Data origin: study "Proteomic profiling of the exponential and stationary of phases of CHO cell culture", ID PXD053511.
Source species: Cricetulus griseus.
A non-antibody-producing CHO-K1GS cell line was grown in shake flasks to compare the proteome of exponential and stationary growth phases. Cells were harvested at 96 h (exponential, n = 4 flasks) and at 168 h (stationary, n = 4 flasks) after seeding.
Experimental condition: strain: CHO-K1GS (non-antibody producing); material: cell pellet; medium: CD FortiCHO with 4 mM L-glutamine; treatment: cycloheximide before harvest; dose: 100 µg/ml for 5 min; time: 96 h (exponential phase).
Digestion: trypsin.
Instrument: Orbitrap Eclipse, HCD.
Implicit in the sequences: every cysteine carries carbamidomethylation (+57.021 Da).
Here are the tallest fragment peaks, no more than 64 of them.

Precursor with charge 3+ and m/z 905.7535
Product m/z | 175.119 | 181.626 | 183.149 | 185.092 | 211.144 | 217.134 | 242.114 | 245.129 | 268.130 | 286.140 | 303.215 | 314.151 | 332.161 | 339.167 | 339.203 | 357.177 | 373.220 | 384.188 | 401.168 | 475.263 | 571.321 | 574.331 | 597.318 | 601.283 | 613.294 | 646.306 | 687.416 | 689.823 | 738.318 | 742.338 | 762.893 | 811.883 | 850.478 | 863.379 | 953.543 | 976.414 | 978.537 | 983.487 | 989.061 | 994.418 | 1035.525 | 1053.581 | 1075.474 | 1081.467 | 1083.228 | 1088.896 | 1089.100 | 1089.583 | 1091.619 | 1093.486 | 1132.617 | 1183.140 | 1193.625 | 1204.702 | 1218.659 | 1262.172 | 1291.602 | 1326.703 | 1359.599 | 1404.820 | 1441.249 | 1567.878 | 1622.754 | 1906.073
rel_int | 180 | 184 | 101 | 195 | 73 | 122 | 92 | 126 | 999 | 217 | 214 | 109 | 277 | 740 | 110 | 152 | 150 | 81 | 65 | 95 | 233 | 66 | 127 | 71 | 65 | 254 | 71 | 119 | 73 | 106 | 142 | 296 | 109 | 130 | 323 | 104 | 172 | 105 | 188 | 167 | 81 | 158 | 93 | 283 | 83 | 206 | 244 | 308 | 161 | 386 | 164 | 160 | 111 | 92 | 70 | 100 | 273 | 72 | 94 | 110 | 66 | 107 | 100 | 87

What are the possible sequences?
SPSTDIFDMVPFSPISQQS(+79.97)PTPTR
Conf.: 95%
Competing matches: none in contention

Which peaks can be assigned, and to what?
175.119 y1+, 185.092 b2+, 268.130 int PST-H2O, 286.140 int PST, 314.151 int PFS-H2O, 332.161 int PFS, 373.220 y3+, 401.168 int PSTD, 571.321 y5+, 597.318 y11-H3PO4++, 601.283 b6+, 646.306 y11++, 689.823 y12++, 738.318 y6+, 762.893 y14-H3PO4++, 811.883 y14++, 863.379 b8+, 976.414 b9-H2O+, 983.487 y9-H3PO4+, 994.418 b9+, 1075.474 b10-H2O+, 1081.467 y9+, 1093.486 b10+, 1193.625 y11-H3PO4+, 1291.602 y11+, 1622.754 y14+

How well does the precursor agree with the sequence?
The calculated value is m/z 905.7506, and the resulting error is +3.2 ppm.

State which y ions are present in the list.
y1, y3, y5, y6, y9, y11, y12 and y14.

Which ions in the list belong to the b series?
b2, b6, b8, b9 and b10.

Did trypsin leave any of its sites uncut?
None present.